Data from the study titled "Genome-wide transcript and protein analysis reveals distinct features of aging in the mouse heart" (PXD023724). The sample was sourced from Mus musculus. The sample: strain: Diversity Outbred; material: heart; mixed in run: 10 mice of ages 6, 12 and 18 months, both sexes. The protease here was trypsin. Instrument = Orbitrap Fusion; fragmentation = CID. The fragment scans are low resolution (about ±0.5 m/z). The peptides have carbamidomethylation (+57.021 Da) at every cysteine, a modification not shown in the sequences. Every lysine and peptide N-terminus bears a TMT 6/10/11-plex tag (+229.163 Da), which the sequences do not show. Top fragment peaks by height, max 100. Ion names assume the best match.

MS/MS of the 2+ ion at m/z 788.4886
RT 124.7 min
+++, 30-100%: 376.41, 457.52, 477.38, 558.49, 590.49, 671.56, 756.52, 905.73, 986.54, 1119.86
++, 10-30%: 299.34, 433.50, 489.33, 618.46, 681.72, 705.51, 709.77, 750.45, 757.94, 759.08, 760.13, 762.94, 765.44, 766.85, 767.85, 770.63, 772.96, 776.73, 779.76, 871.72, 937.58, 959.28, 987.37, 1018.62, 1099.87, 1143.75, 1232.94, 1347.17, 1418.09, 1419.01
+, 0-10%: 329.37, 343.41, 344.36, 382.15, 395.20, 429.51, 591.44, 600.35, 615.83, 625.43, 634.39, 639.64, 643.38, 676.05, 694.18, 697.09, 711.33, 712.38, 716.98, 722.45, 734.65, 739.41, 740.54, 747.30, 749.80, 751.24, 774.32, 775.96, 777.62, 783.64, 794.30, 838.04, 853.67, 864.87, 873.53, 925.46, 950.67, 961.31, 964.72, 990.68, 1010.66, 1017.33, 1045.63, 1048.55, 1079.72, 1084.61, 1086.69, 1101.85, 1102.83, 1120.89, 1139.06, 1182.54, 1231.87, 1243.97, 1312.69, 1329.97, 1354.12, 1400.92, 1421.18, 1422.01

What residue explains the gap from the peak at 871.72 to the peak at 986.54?
The peaks are 114.82 apart, matching aspartate (D) with residue mass 115.03.

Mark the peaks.
y1 at 376.41; y2 at 477.38; y3 at 590.49; y4 at 705.51; y6 at 905.73; y7 at 1018.62; y8 at 1119.86; y9 at 1232.94; b1 at 344.36; b2 at 457.52; b3 at 558.49; b4 at 671.56; b6 at 871.72; b7 at 986.54; b8 at 1099.87; y8-H2O at 1101.85; b6-H2O at 853.67; a2 at 429.51; parent-H2O++ at 779.76; y3 M+1 at 591.44; b7 M+1 at 987.37; y8 M+1 at 1120.89

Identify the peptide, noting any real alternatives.
NITLLSDITK - high

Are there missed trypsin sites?
None present.

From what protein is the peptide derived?
Thioredoxin-dependent peroxide reductase, mitochondrial (Prdx3, P20108), residues 158 to 167 (other genes whose proteins hold it: 1).

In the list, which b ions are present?
b1, b2, b3, b4, b6, b7 and b8.

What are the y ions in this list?
y1, y2, y3, y4, y6, y7, y8 and y9.